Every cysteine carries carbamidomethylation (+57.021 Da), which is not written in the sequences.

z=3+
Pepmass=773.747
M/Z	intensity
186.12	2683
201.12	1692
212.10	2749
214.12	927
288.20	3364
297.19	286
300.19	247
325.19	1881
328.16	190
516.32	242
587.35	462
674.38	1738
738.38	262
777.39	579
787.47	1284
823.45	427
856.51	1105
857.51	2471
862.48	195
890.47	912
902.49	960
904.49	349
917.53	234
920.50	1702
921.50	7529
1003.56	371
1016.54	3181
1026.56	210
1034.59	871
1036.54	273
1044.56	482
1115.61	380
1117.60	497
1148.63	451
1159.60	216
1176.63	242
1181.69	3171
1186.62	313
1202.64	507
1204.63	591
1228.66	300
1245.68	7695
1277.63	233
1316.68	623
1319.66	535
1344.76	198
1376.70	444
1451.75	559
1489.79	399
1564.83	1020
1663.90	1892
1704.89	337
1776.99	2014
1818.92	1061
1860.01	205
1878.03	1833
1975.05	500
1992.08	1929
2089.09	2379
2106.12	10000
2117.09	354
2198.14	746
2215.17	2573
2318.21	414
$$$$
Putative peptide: none found
Observed mass: 2318.219 Da

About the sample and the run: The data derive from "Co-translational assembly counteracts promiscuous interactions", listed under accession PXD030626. Organism of origin: Saccharomyces cerevisiae. Peptides were generated by digestion with trypsin. The instrument used was Orbitrap Fusion Lumos. Where isotope peaks gave a fragment's charge, it was converted to its singly charged m/z.